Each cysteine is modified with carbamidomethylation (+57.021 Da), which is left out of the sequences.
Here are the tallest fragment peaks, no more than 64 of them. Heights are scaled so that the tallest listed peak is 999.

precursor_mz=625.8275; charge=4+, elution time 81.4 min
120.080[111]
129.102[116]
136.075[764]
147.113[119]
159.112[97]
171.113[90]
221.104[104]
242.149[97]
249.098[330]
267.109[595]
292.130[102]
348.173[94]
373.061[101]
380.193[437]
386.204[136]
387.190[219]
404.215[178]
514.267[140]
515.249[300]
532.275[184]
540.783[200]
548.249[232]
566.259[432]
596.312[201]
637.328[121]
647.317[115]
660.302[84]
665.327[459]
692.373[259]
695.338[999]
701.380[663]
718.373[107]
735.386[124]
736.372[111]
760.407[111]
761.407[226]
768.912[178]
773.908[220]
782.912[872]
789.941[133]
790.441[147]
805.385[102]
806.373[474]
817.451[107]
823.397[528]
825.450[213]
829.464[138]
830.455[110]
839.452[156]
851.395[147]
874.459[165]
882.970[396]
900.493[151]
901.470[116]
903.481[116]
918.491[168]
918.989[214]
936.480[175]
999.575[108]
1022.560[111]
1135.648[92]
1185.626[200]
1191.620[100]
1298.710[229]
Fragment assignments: 129.102 y1-H2O, 136.075 immonium Y, 147.113 y1, 171.113 int. LG, 242.149 int. LQ, 249.098 b2-H2O, 267.109 b2, 292.130 int. QY, 348.173 y5 2+, 380.193 b3, 386.204 y3-H2O, 387.190 y3-NH3, 404.215 y3, 514.267 y4-H2O, 515.249 y4-NH3, 532.275 y4, 548.249 b5-H2O, 566.259 b5, 596.312 b11 2+, 637.328 a6, 647.317 b6-H2O, 665.327 b6, 692.373 b13-H2O 2+, 695.338 y5, 701.380 b13 2+, 736.372 b7, 773.908 b14-H2O 2+, 782.912 b14 2+, 789.941 y12 2+, 790.441 y12 2+ iso1, 805.385 y6-H2O, 806.373 y6-NH3, 823.397 y6, 825.450 y13 2+, 830.455 b15-H2O 2+, 839.452 b15 2+, 851.395 b8, 874.459 y14-NH3 2+, 882.970 y14 2+, 903.481 b16 2+, 918.491 y15 2+, 918.989 y15 2+ iso1, 936.480 y7, 1191.620 b11
What it could be: {"EHLGEVADALRPLYLQYQQEK": "firm, 99%"}
Mods: none
Elemental formula: C112H174N30O35
Theoretical neutral mass: 2499.2758 Da
Explained intensity: 82%
Bond coverage: 15 of 20
Taxon: Toxoplasma gondii
Measured neutral mass: 2499.281 Da

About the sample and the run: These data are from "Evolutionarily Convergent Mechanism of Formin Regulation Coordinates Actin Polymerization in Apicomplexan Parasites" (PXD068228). The sample was taken from Toxoplasma gondii ME49. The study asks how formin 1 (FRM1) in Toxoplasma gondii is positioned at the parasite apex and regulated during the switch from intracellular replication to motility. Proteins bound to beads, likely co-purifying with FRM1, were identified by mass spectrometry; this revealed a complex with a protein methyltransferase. Recorded for this sample: strain: ME49; extract: in-gel tryptic digest. Digest: trypsin. Recorded on Orbitrap Eclipse.